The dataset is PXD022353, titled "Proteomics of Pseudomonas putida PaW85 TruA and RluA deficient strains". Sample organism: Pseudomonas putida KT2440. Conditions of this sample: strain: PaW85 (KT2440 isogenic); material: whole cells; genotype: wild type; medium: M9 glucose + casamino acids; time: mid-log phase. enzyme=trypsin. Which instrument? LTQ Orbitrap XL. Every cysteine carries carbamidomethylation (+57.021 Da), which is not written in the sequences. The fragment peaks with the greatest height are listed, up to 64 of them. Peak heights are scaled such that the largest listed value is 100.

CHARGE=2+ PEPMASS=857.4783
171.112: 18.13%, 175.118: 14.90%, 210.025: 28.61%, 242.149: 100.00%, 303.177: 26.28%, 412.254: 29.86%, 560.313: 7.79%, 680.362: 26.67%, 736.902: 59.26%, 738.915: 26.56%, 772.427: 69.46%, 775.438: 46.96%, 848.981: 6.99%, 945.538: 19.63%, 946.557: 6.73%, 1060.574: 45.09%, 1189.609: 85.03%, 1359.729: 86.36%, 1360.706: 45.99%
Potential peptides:
1. AVALGIEDAVSKKEQR | 99%
PTMs: none; Calculated monoisotopic mass: 1712.9421 Da; Explained intensity: 85%; Bond coverage: 11 of 15; Protein: Peptidyl-prolyl cis-trans isomerase (fklB-II, Q88M60); Residues: 60-75; Precursor neutral mass: 1712.942 Da
Peak labels:
171.112: 18.13% (b2), 175.118: 14.90% (y1), 210.025: 28.61% (none), 242.149: 100.00% (b3), 303.177: 26.28% (y2), 412.254: 29.86% (b5), 560.313: 7.79% (y4), 680.362: 26.67% (y12++), 736.902: 59.26% (y13++), 738.915: 26.56% (none), 772.427: 69.46% (y14++), 775.438: 46.96% (y6), 848.981: 6.99% (none), 945.538: 19.63% (y8), 946.557: 6.73% (none), 1060.574: 45.09% (y9), 1189.609: 85.03% (y10), 1359.729: 86.36% (y12), 1360.706: 45.99% (none)